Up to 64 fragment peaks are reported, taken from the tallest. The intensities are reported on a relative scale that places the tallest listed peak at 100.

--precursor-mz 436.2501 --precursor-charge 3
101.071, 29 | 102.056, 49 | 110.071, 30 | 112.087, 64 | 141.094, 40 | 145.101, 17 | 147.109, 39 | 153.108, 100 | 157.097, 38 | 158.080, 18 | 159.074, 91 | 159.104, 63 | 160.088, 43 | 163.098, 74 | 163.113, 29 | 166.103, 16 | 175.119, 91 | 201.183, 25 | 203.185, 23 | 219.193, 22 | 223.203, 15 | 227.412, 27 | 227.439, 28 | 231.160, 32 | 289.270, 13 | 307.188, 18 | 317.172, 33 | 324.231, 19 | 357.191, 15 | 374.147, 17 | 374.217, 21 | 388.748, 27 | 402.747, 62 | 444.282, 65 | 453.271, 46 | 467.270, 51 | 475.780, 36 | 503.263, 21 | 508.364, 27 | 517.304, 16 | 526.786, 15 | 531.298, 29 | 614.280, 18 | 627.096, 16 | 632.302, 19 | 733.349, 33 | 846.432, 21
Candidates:
1. (itraq8)-RLTEEQAR, probable, 95%
Modified residues: an iTRAQ 8-plex tag on the N-terminus
Monoisotopic mass: 1305.7308 Da
Bond coverage: 7 of 7
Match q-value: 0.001
Order not shown by the fragments: none
Annotation:
175.12: y1
112.09: immonium R-NH3
402.75: b4(2+)
467.27: b5(2+)
102.06: immonium E
733.35: y6
231.16: b1(2+)
101.07: immonium Q
531.30: b6(2+)
374.22: y3
846.43: y7
503.26: y4
632.30: y5
614.28: y5-H2O
357.19: y3-NH3

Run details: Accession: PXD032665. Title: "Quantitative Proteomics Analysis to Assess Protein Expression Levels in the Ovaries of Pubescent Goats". The sample comes from Capra hircus. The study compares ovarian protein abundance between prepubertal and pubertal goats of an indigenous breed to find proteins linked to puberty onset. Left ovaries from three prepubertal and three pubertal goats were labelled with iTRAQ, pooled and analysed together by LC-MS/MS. Sample details: strain: Anhui white goat; material: ovary; itraq mix: prepubertal and pubertal ovaries. The digest was prepared with trypsin. The measurements were made on Q Exactive HF.